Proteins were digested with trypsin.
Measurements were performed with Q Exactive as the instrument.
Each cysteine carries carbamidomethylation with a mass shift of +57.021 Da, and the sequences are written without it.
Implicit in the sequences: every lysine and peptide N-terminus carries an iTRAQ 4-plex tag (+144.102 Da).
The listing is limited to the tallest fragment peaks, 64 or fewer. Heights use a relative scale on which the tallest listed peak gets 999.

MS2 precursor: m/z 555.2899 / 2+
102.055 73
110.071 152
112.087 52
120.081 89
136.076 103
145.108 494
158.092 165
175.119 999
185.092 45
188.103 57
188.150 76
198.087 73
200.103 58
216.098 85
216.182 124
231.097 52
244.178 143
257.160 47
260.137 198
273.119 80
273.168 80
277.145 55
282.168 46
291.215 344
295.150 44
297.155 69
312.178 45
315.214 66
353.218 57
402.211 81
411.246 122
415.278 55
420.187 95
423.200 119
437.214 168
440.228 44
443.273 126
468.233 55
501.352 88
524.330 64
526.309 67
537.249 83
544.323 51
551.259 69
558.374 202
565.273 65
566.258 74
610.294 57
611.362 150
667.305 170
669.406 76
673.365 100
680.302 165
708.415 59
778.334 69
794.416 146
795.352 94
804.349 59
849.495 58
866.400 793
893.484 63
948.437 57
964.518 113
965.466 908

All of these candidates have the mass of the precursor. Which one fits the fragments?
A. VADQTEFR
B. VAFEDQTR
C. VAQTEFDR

(C)

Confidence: 0.99
Explained peaks:
175.119,y1
437.214,y3
566.258,y4
667.305,y5
866.400,y7
244.178,b1
315.214,b2
443.273,b3
544.323,b4
673.365,b5
158.092,y1-NH3
273.119,y2-NH3
420.187,y3-NH3
778.334,y6-NH3
526.309,b4-H2O
216.182,a1
415.278,a3
200.103,int. AQ
231.097,int. TE
102.055,imm. E
112.087,imm. R-NH3
120.081,imm. F
145.108,cleaved tag